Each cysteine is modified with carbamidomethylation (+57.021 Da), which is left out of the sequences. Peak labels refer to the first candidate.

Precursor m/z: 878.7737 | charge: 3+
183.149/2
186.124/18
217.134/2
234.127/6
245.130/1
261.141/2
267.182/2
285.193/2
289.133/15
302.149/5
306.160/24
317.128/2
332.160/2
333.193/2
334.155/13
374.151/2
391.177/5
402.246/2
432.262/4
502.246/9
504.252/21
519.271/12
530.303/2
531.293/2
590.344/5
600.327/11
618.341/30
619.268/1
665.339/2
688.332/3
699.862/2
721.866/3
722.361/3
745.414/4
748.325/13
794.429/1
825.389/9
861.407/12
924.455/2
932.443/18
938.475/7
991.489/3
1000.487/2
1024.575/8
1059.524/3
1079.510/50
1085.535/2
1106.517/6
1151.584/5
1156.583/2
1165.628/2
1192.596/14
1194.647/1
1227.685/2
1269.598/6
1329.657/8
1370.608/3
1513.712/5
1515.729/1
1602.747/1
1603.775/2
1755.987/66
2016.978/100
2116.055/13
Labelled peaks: {"186.124": "int(GK)", "285.193": "int(GKV)", "302.149": "int(PGF)", "306.160": "a2", "333.193": "int(FGK)", "334.155": "b2", "391.177": "b3", "432.262": "int(FGKV)", "502.246": "b4-17", "504.252": "y6", "519.271": "b4", "590.344": "a5", "600.327": "b5-18", "618.341": "b5", "665.339": "y13^2", "721.866": "b13^2", "722.361": "b13^2+i", "748.325": "y8", "861.407": "y9", "932.443": "y10", "1000.487": "y20-17^2", "1079.510": "y11", "1192.596": "y12", "1329.657": "y13", "1515.729": "y15", "1602.747": "y16", "2016.978": "y20", "2116.055": "y21"}
Peptide matches:
  WFGKVPGFLSGEHIFAIEDAGSGGR (confidence 99%)
Modifications: none; Chemical formula: C122H176N32O34; Calculated monoisotopic mass: 2633.3027 Da; Bonds covered: 13 of 24; Protein: Putative polyketide cyclase/dehydrase (NVIE_005690, A0A060HDG7); Protein's organism: Nitrososphaera viennensis; Precursor neutral mass: 2633.299 Da

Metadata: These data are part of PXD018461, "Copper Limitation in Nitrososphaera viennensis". The biological source of the sample is Nitrososphaera viennensis EN76. Experimental condition: strain: EN76; material: cells; treatment: copper limitation (TETA chelator); time: 13 days; extract: TRIzol protein extract. Proteolytic enzyme: trypsin. Instrument: Q Exactive Plus. The software merged each recognised isotope cluster into one peak at charge 1.